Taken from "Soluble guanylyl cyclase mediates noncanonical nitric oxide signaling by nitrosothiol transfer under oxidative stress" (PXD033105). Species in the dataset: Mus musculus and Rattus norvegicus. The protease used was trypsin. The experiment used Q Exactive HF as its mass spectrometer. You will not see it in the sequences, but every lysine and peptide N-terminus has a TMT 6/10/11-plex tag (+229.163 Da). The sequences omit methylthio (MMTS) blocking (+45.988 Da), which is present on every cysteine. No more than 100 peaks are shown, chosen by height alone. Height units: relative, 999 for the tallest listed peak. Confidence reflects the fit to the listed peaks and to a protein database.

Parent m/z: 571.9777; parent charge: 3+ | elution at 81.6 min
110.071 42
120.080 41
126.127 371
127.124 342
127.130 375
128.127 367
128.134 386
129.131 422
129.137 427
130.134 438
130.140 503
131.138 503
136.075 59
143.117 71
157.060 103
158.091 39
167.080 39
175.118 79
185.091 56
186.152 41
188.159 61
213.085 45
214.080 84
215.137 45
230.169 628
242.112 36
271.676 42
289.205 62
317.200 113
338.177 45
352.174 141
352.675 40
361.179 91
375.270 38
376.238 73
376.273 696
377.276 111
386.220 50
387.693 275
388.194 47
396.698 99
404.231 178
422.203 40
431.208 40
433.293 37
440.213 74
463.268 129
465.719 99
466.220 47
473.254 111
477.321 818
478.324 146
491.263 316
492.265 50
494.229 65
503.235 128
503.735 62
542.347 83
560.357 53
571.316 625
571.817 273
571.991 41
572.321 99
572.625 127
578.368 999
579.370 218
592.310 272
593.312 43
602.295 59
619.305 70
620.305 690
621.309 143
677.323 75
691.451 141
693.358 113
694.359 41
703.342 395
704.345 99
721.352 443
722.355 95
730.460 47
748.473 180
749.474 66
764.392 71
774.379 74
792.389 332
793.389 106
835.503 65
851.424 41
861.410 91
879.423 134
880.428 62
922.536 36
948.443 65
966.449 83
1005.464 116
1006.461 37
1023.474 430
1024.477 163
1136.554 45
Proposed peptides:
1. SSSETASSGLTTK: 0.99
Modifications: only the fixed ones
Molecular formula: C65[13C]8H126N16[15N]2O28
Monoisotopic mass: 1712.9198 Da
Precursor mass error: -5.0 ppm
Intensity explained: 79%
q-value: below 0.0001
Species: Rattus norvegicus
Neutral mass: 1712.911 Da
Order not fixed by the main ion series: none
Assigned peaks: {"126.127": "tag reporter", "127.124": "tag reporter", "127.130": "tag reporter", "128.127": "tag reporter", "128.134": "tag reporter", "129.131": "tag reporter", "129.137": "tag reporter", "130.134": "tag reporter", "130.140": "tag reporter", "131.138": "tag reporter", "215.137": "int. LT", "230.169": "intact tag", "289.205": "a1", "317.200": "b1", "376.238": "a2", "376.273": "y1", "377.276": "y1 isotope", "386.220": "b2-H2O", "404.231": "b2", "463.268": "a3", "473.254": "b3-H2O", "477.321": "y2", "478.324": "y2 isotope", "491.263": "b3", "492.265": "b3 isotope", "560.357": "y3-H2O", "578.368": "y3", "579.370": "y3 isotope", "592.310": "a4", "593.312": "a4 isotope", "602.295": "b4-H2O", "620.305": "b4", "621.309": "b4 isotope", "691.451": "y4", "693.358": "a5", "694.359": "a5 isotope", "703.342": "b5-H2O", "704.345": "b5-H2O isotope", "721.352": "b5", "722.355": "b5 isotope", "730.460": "y5-H2O", "748.473": "y5", "749.474": "y5 isotope", "764.392": "a6", "774.379": "b6-H2O", "792.389": "b6", "793.389": "b6 isotope", "835.503": "y6", "851.424": "a7", "861.410": "b7-H2O", "879.423": "b7", "880.428": "b7 isotope", "922.536": "y7", "948.443": "b8-H2O", "966.449": "b8", "1005.464": "b9-H2O", "1006.461": "b9-H2O isotope", "1023.474": "b9", "1024.477": "b9 isotope", "1136.554": "b10"}